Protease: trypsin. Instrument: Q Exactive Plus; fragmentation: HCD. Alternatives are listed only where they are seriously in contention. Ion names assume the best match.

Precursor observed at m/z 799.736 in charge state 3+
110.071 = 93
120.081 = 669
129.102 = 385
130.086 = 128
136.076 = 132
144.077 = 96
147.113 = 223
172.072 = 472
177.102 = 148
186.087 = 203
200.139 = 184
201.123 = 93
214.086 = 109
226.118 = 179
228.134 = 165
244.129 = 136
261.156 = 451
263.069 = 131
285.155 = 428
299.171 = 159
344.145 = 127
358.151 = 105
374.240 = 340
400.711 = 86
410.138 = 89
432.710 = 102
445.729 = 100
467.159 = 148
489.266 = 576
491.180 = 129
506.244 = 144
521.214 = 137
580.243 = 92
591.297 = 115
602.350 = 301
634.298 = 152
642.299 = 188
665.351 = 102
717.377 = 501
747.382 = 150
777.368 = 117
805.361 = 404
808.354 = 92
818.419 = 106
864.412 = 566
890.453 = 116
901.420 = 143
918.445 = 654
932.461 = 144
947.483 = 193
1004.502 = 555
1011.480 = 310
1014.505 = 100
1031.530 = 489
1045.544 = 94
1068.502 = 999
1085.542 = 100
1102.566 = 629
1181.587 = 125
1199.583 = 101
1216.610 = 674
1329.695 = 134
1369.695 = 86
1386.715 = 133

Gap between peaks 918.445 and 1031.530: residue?
The distance between the peaks is 113.085, which fits the residue mass of leucine or isoleucine (L/I), 113.084.

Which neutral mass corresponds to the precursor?
The value is 2396.186 Da, the product of (m/z − 1.00728) and 3.

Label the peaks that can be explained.
147.11 y1 +K
261.16 y2 +N
374.24 y3 +L
489.27 y4 +D
602.35 y5 +I
717.38 y6 +D
864.41 y7 +M[Oxidation]
432.71 y7^2
1011.48 y8 +F
506.24 y8^2
1068.50 y9 +G
1181.59 y10 +L
591.30 y10^2
172.07 b2 +NG
285.16 b3 +I
642.30 b6 +GYH
805.36 b7 +Y
918.45 b8 +I
1031.53 b9 +L
1102.57 b10 +A
1216.61 b11 +N
1329.70 b12 +L
665.35 b12^2
1386.72 b13 +G
129.10 y1-H2O
130.09 y1-NH3
244.13 y2-NH3
400.71 y7-CH4SO^2
947.48 y8-CH4SO
1004.50 y9-CH4SO
901.42 b8-NH3
1014.51 b9-NH3
1085.54 b10-NH3
1199.58 b11-NH3
1369.70 b13-NH3
144.08 a2
777.37 a7
890.45 a8
186.09 internal AN
200.14 internal NL-CO
228.13 internal NL
263.07 internal M[Oxidation]D
299.17 internal LAN
344.15 internal DID
358.15 internal GYH
410.14 internal FM[Oxidation]D
467.16 internal GFM[Oxidation]D
491.18 internal M[Oxidation]DID
521.21 internal GYHY
110.07 immonium H
120.08 immonium F
136.08 immonium Y

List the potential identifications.
NGIGYHYILANLGFM[Oxidation]DIDLNK
P(correct): 0.99

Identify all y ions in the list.
y1, y2, y3, y4, y5, y6, y7, y8, y9 and y10.

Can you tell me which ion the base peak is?
What appears at m/z 1068.502 is y9, namely the last 9 residues (GFMDIDLNK), charge 1+.